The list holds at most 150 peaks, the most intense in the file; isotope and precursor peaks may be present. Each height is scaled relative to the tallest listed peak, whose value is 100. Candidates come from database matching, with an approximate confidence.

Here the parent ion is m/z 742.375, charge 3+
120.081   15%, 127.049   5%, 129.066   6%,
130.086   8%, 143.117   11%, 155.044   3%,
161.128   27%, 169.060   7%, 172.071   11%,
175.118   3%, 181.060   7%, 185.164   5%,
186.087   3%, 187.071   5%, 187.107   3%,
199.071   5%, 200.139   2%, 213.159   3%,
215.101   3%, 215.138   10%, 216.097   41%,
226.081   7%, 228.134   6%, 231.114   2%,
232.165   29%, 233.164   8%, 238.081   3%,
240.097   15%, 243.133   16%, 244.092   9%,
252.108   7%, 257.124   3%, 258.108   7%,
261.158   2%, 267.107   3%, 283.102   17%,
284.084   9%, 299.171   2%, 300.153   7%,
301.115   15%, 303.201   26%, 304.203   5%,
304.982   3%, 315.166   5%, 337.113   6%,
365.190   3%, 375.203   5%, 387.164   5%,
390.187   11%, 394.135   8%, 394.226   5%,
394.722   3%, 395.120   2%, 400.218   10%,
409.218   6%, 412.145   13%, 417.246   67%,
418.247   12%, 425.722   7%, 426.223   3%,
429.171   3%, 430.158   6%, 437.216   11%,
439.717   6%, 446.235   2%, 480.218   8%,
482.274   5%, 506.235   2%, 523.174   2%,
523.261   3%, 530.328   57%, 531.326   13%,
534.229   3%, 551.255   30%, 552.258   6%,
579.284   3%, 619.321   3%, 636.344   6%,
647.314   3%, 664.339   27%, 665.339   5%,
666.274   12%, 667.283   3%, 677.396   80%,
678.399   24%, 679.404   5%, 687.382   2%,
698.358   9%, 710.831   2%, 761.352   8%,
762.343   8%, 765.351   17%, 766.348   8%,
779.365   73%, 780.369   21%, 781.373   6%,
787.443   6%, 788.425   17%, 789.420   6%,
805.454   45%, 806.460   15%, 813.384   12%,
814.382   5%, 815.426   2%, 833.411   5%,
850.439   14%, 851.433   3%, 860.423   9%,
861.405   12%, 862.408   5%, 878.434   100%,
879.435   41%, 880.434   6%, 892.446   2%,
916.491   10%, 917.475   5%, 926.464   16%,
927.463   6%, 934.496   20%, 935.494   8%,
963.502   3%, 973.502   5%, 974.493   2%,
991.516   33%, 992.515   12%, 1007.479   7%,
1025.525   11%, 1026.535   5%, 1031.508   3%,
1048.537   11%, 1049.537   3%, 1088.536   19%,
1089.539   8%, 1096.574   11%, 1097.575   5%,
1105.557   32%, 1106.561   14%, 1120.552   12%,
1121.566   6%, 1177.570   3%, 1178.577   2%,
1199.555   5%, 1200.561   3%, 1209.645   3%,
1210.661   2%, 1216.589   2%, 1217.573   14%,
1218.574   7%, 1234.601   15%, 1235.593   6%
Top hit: SQVTSQQQELAVLDSELGHR
Chance of being right: 0.90
PTMs: none; Theoretical neutral mass: 2224.1084 Da; Protein's organism: Mus musculus; Observed mass: 2224.103 Da; Order taken from the database: S1-Q2, T4-E9, S15-E16, L17-H19
Assignments:
b2	216.097
y8	926.464
y7	813.384
y10	1096.574
y9	1025.525
y6	698.358
y8 iso1	927.463
y9 iso1	1026.535
b3	315.166
b2-17	199.071
y7 iso1	814.382
y4	482.274
y10 iso1	1097.575
y1	175.118
y11	1209.645

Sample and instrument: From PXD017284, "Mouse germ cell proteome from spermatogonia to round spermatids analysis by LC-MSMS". This one is from Mus musculus. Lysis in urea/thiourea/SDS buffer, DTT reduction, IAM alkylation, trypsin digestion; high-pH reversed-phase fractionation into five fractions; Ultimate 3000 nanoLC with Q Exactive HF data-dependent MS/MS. The proteins underwent trypsin digestion. Instrument = Q Exactive HF; fragmentation = HCD.